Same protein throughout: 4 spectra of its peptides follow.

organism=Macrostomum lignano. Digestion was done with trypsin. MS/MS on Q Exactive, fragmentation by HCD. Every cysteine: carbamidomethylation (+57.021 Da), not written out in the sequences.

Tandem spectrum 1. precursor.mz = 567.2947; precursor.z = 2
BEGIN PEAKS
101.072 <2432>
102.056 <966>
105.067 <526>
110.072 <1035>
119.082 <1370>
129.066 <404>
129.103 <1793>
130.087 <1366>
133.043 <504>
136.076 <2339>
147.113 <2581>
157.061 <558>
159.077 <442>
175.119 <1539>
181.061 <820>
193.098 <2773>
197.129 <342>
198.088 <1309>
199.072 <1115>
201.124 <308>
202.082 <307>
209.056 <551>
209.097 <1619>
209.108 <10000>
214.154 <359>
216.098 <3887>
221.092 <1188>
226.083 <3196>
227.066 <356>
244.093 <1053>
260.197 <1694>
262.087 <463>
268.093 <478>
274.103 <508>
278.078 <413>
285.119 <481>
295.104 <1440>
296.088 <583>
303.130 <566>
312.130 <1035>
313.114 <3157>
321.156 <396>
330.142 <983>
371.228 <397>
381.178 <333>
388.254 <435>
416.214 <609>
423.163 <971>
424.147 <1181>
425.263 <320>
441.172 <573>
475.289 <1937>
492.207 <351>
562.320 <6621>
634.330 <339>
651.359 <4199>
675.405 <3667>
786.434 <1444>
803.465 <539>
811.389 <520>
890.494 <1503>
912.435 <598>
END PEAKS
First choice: ENSQLSSQLK - confident
Fragment annotation:
y1: 147.113
y2: 260.197
y3: 388.254
y4: 475.289
y5: 562.320
y6: 675.405
y7: 803.465
y8: 890.494
b2: 244.093
y1-H2O: 129.103
y1-NH3: 130.087
y3-NH3: 371.228
y7-NH3: 786.434
b2-H2O: 226.083
b2-NH3: 227.066
b3-H2O: 313.114
b4-H2O: 441.172
a1: 102.056
a2: 216.098
a3: 303.130
LS internal: 201.124
NS internal: 202.082
NSQ-H2O internal: 312.130
NSQ internal: 330.142
SQLS internal: 416.214
Imm-Q: 101.072

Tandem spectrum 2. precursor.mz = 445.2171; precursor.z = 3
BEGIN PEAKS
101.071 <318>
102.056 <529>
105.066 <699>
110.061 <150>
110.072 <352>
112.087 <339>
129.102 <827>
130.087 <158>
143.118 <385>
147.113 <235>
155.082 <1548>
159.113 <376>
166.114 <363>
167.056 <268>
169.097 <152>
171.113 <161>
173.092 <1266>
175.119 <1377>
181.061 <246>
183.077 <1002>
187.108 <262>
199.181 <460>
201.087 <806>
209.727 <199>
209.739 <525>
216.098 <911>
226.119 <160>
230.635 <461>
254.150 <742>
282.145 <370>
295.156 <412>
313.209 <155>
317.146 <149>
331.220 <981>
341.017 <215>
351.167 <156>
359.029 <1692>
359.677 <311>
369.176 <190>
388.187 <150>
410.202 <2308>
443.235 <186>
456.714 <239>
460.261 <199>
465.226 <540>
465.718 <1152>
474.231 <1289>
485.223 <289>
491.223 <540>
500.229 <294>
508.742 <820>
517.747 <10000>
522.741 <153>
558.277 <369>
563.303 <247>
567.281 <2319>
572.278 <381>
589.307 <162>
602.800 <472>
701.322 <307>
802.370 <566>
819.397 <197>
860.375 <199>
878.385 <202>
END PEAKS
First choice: EAVSQTEEERR - confident
Fragment annotation:
y1: 175.119
y2: 331.220
y2^2+: 166.114
y3: 460.261
y3^2+: 230.635
y4: 589.307
y4^2+: 295.156
y5^2+: 359.677
y6: 819.397
y6^2+: 410.202
y7^2+: 474.231
y8^2+: 517.747
y9^2+: 567.281
y10^2+: 602.800
b2: 201.087
y2-H2O: 313.209
y3-NH3: 443.235
y4-NH3: 572.278
y5-NH3: 701.322
y5-NH3^2+: 351.167
y6-NH3: 802.370
y7-H2O^2+: 465.226
y7-NH3^2+: 465.718
y8-H2O^2+: 508.742
y9-H2O^2+: 558.277
b2-H2O: 183.077
b3-H2O: 282.145
b4-H2O: 369.176
a1: 102.056
a2: 173.092
AV-CO internal: 143.118
VS-CO internal: 159.113
VS-H2O internal: 169.097
AV internal: 171.113
VS internal: 187.108
SQ internal: 216.098
SQT internal: 317.146
Imm-Q: 101.071
Imm-R-NH3: 112.087

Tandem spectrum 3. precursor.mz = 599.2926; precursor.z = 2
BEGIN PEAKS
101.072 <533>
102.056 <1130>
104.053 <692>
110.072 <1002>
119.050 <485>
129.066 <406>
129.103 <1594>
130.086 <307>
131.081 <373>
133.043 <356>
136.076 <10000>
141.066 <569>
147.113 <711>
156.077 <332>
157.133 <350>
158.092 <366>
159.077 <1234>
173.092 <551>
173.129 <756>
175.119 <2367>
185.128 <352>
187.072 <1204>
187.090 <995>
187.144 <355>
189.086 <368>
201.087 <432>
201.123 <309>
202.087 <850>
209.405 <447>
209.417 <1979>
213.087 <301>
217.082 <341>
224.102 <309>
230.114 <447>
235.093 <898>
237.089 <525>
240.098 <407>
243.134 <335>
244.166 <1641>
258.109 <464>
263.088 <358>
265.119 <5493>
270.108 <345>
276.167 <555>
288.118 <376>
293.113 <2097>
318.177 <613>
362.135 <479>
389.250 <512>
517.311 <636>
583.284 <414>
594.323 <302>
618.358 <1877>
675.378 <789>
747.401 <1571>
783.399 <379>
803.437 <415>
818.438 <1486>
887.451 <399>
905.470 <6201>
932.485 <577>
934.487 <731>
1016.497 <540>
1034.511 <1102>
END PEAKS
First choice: YESAETQLTR - confident
Fragment annotation:
y1: 175.119
y2: 276.167
y3: 389.250
y4: 517.311
y5: 618.358
y6: 747.401
y7: 818.438
y8: 905.470
y9: 1034.511
b2: 293.113
y1-NH3: 158.092
y8-H2O: 887.451
y9-H2O: 1016.497
b3-H2O: 362.135
a2: 265.119
SA-CO internal: 131.081
SA-H2O internal: 141.066
SA internal: 159.077
AE-CO internal: 173.092
ES-CO internal: 189.086
AE internal: 201.087
ES internal: 217.082
TQ internal: 230.114
ESA-H2O internal: 270.108
ESA internal: 288.118
Imm-Q: 101.072
Imm-E: 102.056
Imm-Y: 136.076

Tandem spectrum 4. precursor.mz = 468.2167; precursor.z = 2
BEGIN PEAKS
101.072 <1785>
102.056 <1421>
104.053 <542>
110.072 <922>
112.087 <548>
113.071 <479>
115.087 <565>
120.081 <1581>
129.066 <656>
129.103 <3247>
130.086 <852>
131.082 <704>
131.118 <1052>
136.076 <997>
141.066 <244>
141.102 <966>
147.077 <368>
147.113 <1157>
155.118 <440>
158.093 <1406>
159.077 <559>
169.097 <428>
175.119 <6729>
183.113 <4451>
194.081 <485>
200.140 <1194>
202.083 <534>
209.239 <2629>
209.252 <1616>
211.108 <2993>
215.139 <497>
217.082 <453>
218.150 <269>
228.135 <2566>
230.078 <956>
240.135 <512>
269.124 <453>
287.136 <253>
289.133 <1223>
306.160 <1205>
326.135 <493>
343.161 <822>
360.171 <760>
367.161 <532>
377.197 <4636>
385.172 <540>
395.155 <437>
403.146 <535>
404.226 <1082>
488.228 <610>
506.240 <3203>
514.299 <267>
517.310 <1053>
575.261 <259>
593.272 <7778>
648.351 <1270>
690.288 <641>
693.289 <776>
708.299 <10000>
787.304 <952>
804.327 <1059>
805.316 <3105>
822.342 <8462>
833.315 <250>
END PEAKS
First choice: LNDSEAMR - confident
Fragment annotation:
y1: 175.119
y2: 306.160
y3: 377.197
y4: 506.240
y5: 593.272
y6: 708.299
y7: 822.342
b2: 228.135
b3: 343.161
y1-NH3: 158.093
y2-NH3: 289.133
y3-NH3: 360.171
y4-H2O: 488.228
y5-H2O: 575.261
y6-H2O: 690.288
y7-H2O: 804.327
y7-NH3: 805.316
b2-NH3: 211.108
b3-NH3: 326.135
a2: 200.140
ND-CO internal: 202.083
SE internal: 217.082
ND internal: 230.078
DSEA internal: 403.146
Imm-E: 102.056
Imm-M: 104.053
Imm-R-NH3: 112.087

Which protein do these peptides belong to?
Uncharacterized protein (BOX15_Mlig010720g2, A0A267EM05).

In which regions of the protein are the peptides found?
YESAETQLTR (192-201), ENSQLSSQLK (444-453), LNDSEAMR (466-473), EAVSQTEEERR (793-803).

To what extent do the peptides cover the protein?
Out of 894 residues, 39; that is 4%.